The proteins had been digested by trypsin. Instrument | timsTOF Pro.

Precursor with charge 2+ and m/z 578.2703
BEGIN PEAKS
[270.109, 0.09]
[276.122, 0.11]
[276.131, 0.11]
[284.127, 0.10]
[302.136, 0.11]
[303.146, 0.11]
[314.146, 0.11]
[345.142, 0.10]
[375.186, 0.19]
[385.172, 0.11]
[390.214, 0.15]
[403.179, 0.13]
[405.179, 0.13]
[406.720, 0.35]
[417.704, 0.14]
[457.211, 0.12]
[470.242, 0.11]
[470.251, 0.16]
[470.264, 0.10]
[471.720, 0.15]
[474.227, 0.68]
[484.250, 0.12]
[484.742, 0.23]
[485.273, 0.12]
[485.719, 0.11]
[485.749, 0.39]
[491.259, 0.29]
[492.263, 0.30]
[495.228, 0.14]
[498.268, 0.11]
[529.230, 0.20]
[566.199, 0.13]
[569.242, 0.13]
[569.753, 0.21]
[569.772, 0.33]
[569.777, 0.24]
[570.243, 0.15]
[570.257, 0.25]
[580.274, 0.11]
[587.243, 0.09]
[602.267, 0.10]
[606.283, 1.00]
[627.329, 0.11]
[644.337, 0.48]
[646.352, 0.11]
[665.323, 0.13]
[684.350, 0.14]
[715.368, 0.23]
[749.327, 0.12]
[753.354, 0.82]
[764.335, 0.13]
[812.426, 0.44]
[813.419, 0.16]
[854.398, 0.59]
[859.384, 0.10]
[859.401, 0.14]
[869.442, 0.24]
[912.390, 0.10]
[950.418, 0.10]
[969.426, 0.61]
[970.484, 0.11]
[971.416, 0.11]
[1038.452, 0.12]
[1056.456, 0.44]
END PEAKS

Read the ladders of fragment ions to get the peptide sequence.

Precursor m/z = 578.2703, charge = 2+, neutral mass = 1154.526 Da.

The y series goes from the C-terminus, and its starting value is water plus a proton (19.018):
y ion 390.214: +371.196 = a gap that this step does not resolve
y ion 491.259: +101.045 = T
y ion 606.283: +115.024 = D
y ion 753.354: +147.071 = F
y ion 854.398: +101.044 = T
y ion 969.426: +115.028 = D
y ion 1056.456: +87.030 = S
Delta mass, final y ion to intact peptide (MH+): 99.08 = V

b ladder (N-terminus first), start = proton (1.007):
b ion 302.136: +301.129 = a gap that this step does not resolve
b ion 403.179: +101.043 = T

Sequence with mass gaps: VSDTFDT(371.196 Da).

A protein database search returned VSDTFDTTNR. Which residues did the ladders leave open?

TNR weighs 371.192, for the gap of 371.196.
Calculated mass 1154.520 Da; observed 1154.526 Da.

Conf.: high
Fragment matches: [(284.127, "b(3)-H2O"), (302.136, "b(3)"), (375.186, "a(4)"), (385.172, "b(4)-H2O"), (390.214, "y(3)"), (403.179, "b(4)"), (474.227, "y(4)-NH3"), (491.259, "y(4)"), (569.753, "parent-NH3 2+"), (606.283, "y(5)"), (753.354, "y(6)"), (854.398, "y(7)"), (969.426, "y(8)"), (1038.452, "y(9)-H2O"), (1056.456, "y(9)")]